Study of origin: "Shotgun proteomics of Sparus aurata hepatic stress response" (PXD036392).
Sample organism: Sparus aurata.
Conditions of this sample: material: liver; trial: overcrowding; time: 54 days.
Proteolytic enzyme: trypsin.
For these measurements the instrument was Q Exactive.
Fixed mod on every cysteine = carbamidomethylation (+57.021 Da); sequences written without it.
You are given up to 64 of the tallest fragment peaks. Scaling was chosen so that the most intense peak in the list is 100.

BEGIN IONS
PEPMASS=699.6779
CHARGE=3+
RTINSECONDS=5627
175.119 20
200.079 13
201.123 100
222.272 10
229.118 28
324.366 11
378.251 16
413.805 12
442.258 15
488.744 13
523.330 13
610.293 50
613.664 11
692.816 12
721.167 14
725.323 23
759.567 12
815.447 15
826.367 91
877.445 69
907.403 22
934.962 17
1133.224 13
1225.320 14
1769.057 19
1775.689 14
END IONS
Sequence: DLDPTRPVTYITDSNYAR
Estimated confidence: 0.90
PTMs: none; Matched intensity: 61%; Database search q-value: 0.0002; Source protein: Beta-glucuronidase (GUSB, A0A671TNR7); Location: 474-491; Organism: Sparus aurata; Residues whose order the peaks leave open: D1-L2, P4-I11, S14-A17
Fragment annotation: y1 = 175.119; y5 = 610.293; y6 = 725.323; y7 = 826.367; y15^2 = 877.445; y16^2 = 934.962; b2 = 229.118; a2 = 201.123